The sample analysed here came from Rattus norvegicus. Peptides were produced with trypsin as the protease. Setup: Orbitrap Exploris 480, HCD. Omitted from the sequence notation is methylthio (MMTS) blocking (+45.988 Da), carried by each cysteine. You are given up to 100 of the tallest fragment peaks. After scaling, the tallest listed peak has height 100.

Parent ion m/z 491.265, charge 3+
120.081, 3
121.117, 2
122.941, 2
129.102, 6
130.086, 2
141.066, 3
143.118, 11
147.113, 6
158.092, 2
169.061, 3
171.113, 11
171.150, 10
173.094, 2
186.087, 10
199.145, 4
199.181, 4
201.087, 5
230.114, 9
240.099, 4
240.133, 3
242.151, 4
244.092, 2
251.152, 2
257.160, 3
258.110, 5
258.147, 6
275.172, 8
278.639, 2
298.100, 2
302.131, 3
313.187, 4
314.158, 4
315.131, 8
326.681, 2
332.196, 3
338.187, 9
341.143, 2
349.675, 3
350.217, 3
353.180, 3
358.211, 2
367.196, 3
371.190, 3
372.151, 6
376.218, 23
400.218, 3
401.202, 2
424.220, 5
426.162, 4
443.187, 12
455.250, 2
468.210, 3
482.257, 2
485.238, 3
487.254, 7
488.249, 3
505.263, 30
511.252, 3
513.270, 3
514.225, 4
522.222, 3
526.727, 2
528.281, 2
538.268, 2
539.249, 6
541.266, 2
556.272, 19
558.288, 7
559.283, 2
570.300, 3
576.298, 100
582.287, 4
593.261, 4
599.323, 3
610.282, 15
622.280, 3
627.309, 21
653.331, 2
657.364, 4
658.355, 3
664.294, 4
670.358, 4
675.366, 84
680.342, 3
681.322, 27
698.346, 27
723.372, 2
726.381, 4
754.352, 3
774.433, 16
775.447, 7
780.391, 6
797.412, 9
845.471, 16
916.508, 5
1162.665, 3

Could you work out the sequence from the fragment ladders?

Charge 3+ and m/z 491.265 put the neutral mass of the precursor at 1470.773 Da.

y series from the C-terminal end, starting value H2O + H+ (19.018):
y1 147.113: +128.095 = K
y2 275.172: +128.059 = Q
y3 376.218: +101.046 = T
y4 505.263: +129.045 = E
y5 576.298: +71.035 = A
y6 675.366: +99.068 = V
y7 774.433: +99.067 = V
y8 845.471: +71.038 = A
y9 916.508: +71.037 = A
Taking the last y ion from MH+ leaves 555.27 = a stretch of undetermined residues

b ions, from the N-terminus, starting at a proton (1.007):
b2 186.087: +185.080 = maybe A + N, or G + Q; order not shown
b3 315.131: +129.044 = E
b4 443.187: +128.056 = Q
b5 556.272: +113.085 = L/I
b6 627.309: +71.037 = A
b7 698.346: +71.037 = A
b8 797.412: +99.066 = V

The steps fix (185.080 Da)EQLAAVVAETQK, where a mass stands for residues that they leave open. L = Leu or Ile.

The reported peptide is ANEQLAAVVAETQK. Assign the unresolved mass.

- AN: calculated 185.080, observed 185.080
Total: 1470.768 Da calculated, 1470.773 Da from the precursor.

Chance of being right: 0.99
Peak annotations:
147.113	y1
275.172	y2
376.218	y3
505.263	y4
576.298	y5
675.366	y6
338.187	y6²⁺
774.433	y7
845.471	y8
916.508	y9
186.087	b2
315.131	b3
443.187	b4
556.272	b5
627.309	b6
698.346	b7
797.412	b8
129.102	y1-H2O
130.086	y1-NH3
257.160	y2-H2O
258.147	y2-NH3
358.211	y3-H2O
487.254	y4-H2O
558.288	y5-H2O
169.061	b2-NH3
298.100	b3-NH3
426.162	b4-NH3
539.249	b5-NH3
610.282	b6-NH3
680.342	b7-H2O
681.322	b7-NH3
780.391	b8-NH3
158.092	a2
143.118	int(AV-CO)
171.113	int(AV)
171.150	int(VV-CO)
173.094	int(AE-CO)
199.145	int(VV)
201.087	int(AE)
230.114	int(TQ)
240.099	int(EQ-H2O)
242.151	int(QL)
244.092	int(NE)
258.110	int(EQ)
313.187	int(QLA)
353.180	int(EQL-H2O)
371.190	int(EQL)
372.151	int(NEQ)
401.202	int(VAET)
485.238	int(NEQL)